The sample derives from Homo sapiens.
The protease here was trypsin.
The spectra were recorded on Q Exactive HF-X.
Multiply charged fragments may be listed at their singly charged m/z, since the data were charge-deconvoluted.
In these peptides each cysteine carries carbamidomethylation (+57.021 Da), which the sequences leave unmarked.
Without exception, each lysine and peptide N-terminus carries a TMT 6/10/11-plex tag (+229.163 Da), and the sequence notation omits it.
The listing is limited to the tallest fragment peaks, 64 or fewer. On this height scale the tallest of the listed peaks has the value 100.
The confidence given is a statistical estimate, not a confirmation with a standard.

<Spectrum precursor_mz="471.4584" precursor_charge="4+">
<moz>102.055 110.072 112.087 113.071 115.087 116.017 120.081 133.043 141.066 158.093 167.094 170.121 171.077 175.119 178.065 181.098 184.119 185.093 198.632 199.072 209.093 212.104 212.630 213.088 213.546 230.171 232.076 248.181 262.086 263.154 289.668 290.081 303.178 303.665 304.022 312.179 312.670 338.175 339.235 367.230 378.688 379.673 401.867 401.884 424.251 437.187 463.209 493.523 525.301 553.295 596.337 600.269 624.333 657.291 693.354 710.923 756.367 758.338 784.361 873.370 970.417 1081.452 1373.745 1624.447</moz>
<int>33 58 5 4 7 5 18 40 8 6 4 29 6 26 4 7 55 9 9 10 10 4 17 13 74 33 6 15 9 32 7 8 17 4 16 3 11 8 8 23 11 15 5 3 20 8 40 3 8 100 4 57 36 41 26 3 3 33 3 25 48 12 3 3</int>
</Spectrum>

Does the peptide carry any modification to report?
Negative.

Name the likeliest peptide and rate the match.
HGEACEPDTGHCQR
Probability correct: 0.99

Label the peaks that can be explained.
102.055 [imm E] | 110.072 [imm H] | 112.087 [imm R-NH3] | 133.043 [imm C(cam)] | 158.093 [y1-NH3] | 175.119 [y1] | 184.119 [b1^2+] | 185.093 [internal PD-CO] | 212.630 [b2^2+] | 213.088 [internal PD] | 230.171 [whole tag] | 232.076 [internal AC] | 262.086 [internal CE-CO] | 290.081 [internal CE] | 303.178 [y2] | 303.665 [b4-H2O^2+] | 312.670 [b4^2+] | 339.235 [a1] | 367.230 [b1] | 379.673 [y6^2+] | 424.251 [b2] | 437.187 [y7^2+] | 463.209 [y3] | 525.301 [a3] | 553.295 [b3] | 596.337 [a4] | 600.269 [y4] | 624.333 [b4] | 657.291 [y5] | 756.367 [a5] | 758.338 [y6] | 784.361 [b5] | 873.370 [y7] | 970.417 [y8] | 1081.452 [y9-H2O]